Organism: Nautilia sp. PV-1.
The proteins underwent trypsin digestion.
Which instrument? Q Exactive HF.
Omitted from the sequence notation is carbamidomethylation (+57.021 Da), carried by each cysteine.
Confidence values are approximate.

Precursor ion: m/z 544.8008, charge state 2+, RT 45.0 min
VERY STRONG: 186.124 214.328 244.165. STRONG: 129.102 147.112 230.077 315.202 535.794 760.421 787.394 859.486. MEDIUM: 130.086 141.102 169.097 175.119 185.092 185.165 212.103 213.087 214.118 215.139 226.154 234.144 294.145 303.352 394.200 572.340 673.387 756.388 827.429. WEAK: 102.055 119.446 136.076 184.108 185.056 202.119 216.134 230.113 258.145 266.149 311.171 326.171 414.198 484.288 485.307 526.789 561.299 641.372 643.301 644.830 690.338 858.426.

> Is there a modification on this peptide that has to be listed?
No, there is none to report.

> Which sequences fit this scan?
QTVSTSGIAPK [secure, 99%]

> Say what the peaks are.
y1 = 147.112, y2 = 244.165, y3 = 315.202, y5 = 485.307, y6 = 572.340, y7 = 673.387, y8 = 760.421, y9 = 859.486, b2 = 230.113, y1-H2O = 129.102, y1-NH3 = 130.086, y2-H2O = 226.154, b2-H2O = 212.103, b2-NH3 = 213.087, b3-H2O = 311.171, b7-H2O = 643.301, b8-H2O = 756.388, b9-H2O = 827.429, a2 = 202.119, precursor-H2O++ = 535.794, internal AP-CO = 141.102, internal AP = 169.097, internal SGI = 258.145

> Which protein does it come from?
Dual-specificity RNA methyltransferase RlmN (rlmN, B9L721, Nautilia profundicola), residues 199 to 209.

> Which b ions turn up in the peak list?
b2.